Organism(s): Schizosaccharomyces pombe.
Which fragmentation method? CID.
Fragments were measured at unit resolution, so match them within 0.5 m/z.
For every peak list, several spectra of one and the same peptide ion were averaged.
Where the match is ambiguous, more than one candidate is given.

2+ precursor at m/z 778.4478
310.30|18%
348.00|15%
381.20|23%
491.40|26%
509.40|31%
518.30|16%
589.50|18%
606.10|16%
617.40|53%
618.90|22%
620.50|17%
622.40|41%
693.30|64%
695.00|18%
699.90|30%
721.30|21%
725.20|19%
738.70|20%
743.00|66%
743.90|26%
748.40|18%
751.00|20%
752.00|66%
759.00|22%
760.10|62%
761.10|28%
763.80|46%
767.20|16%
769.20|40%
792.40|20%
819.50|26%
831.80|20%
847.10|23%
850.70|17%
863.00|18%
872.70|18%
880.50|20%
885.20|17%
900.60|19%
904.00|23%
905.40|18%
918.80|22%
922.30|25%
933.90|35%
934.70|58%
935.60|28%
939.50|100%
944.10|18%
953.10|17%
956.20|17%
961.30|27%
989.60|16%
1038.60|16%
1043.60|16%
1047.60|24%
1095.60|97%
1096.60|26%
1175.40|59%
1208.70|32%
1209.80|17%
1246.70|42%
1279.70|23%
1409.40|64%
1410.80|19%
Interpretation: LYAIGVFVALQAYK
Est. probability: 99%
Mods: none
Molecular formula: C77H118N16O18
Calculated mass: 1554.8810 Da
Matched intensity: 42%
Peak identities: 939.50 (y8); 1095.60 (y10); 693.30 (y6); 934.70 (b9); 617.40 (b6); 1246.70 (b12); 622.40 (y5); 769.20 (precursor-H2O++); 1208.70 (y11); 509.40 (y4); 935.60 (b9 isotope); 1096.60 (y10 isotope); 1047.60 (b10); 1279.70 (y12); 381.20 (y3); 792.40 (y7); 589.50 (a6); 310.30 (y2); 1209.80 (y11 isotope); 1038.60 (y9); 518.30 (b5); 348.00 (b3)